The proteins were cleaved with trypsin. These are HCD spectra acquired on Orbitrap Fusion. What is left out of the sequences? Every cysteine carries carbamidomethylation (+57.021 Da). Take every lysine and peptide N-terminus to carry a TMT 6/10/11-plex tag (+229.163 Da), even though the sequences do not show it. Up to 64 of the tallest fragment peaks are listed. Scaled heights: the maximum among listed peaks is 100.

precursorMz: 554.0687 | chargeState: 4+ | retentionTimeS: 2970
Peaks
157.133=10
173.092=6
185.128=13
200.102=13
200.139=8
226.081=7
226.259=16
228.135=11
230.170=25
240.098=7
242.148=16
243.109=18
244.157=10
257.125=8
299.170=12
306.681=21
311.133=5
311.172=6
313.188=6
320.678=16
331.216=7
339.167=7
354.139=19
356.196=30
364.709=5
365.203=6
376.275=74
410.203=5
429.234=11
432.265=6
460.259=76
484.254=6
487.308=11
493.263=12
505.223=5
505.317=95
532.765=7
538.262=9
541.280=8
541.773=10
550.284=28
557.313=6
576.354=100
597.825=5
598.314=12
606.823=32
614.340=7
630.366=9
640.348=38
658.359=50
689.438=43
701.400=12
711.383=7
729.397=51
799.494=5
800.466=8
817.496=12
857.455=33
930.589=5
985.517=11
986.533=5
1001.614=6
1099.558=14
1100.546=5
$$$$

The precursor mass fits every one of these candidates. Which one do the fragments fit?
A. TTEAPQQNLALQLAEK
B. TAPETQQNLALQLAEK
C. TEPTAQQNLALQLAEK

C, which is TEPTAQQNLALQLAEK.

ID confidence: 99%
Peak labels: 157.13 int LA-CO; 173.09 int TA; 185.13 int LA; 200.10 int AQ; 200.14 int NL-CO; 228.14 int NL; 230.17 intact tag; 242.15 int LQ; 243.11 int QN; 244.16 y2-H2O++; 257.13 int QQ; 299.17 int NLA; 313.19 int ALQ; 331.22 b1; 376.28 y1; 432.27 a2; 460.26 b2; 487.31 y2-H2O; 505.32 y2; 557.31 b3; 576.35 y3; 630.37 a4; 640.35 b4-H2O; 658.36 b4; 689.44 y4; 701.40 a5; 711.38 b5-H2O; 729.40 b5; 800.47 y5-NH3; 817.50 y5; 857.46 b6; 930.59 y6; 985.52 b7; 1001.61 y7; 1099.56 b8